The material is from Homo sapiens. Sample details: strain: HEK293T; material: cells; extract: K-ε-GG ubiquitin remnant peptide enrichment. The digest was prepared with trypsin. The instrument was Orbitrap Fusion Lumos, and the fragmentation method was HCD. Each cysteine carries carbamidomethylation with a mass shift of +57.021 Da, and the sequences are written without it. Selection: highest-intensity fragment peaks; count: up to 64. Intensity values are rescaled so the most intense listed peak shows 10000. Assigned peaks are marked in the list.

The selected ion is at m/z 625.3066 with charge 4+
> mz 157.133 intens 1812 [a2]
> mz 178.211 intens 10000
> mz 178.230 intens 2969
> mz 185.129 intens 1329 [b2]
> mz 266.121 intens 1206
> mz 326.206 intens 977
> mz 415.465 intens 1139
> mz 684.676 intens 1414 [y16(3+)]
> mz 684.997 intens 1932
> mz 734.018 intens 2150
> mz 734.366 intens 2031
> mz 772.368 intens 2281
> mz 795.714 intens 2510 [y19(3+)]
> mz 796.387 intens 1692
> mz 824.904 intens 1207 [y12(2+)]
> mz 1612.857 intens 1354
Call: LADFGFAQHMSPWDEK(+114.04)HVLR (60%) or other (40%)
Measured neutral mass: 2497.197 Da